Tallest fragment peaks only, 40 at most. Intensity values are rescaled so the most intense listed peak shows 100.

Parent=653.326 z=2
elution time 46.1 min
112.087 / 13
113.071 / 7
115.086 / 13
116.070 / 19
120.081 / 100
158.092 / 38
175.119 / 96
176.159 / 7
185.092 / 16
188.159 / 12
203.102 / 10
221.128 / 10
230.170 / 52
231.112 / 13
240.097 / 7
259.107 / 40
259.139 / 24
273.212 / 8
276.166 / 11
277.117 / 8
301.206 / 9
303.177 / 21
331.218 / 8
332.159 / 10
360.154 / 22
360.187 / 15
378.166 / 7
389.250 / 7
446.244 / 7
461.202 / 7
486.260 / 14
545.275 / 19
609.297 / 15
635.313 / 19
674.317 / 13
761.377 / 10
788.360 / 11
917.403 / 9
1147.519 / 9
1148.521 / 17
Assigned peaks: y1 +R = 175.119; y3 +TL = 389.250; y6 +ENE = 761.377; b1 +[+229.1629]-A = 301.206; b3 +ED = 545.275; b4 +E = 674.317; b5 +N = 788.360; b6 +E = 917.403; y1-NH3 = 158.092; a1 = 273.212; immonium R-NH3 = 112.087; whole tag = 230.170
First choice: [+229.1629]-AEDENETLR (98%)
Modified residues: a TMT 6/10/11-plex tag on the N-terminus | Formula: C50[13C]4H89N14[15N]O22 | Intensity explained: 38% | Source protein: Microtubule cross-linking factor 1 (MTCL1, Q9Y4B5) | Protein positions: 449-457

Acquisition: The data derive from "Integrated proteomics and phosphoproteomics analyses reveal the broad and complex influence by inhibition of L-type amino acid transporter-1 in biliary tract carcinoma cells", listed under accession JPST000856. The sample material stems from Homo sapiens. Sample details: strain: KKU-213; material: biliary tract cancer cells; extract: whole proteome. Digestion enzyme: trypsin. Instrument for these spectra: Q Exactive.